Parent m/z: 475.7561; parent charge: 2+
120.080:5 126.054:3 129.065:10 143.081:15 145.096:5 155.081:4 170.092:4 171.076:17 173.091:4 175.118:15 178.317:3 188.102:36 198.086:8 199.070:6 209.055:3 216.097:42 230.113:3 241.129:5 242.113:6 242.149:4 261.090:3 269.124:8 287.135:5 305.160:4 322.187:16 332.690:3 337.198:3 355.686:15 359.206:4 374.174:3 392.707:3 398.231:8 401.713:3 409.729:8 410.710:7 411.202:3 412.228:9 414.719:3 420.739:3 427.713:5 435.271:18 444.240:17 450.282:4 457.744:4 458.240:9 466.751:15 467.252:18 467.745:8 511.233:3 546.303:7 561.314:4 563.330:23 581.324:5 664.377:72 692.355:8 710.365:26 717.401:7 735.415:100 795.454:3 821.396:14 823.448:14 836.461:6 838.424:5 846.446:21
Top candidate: NTATQLFR
Confidence: 0.99
Formula: C41H67N13O13
Error: -0.5 ppm
Bond coverage: 7 of 7
Observed mass: 949.498 Da
Peak labels:
m/z 735.415: y6
m/z 664.377: y5
m/z 216.097: b2
m/z 188.102: a2
m/z 563.330: y4
m/z 435.271: y3
m/z 322.187: y2
m/z 175.118: y1
m/z 466.751: precursor-H2O^2
m/z 269.124: b3-H2O
m/z 198.086: b2-H2O
m/z 409.729: y7-H2O^2
m/z 717.401: y6-H2O
m/z 546.303: y4-NH3
m/z 836.461: y7
m/z 199.070: b2-NH3
m/z 120.080: F immonium
m/z 145.096: int TA-CO
m/z 287.135: b3
m/z 359.206: y6-H2O^2
m/z 305.160: y2-NH3
m/z 242.149: int QL
m/z 173.091: int TA
m/z 155.081: int TA-H2O
m/z 230.113: int TQ
m/z 332.690: y5^2

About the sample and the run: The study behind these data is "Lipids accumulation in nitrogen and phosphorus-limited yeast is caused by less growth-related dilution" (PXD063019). The study's record names Yarrowia lipolytica and Rhodotorula toruloides. Conditions of this sample: strain: IFO0880; material: cells; method: label-free data-dependent acquisition, Orbitrap Fusion Lumos. The proteins had been digested by trypsin. The data were collected using HCD fragmentation.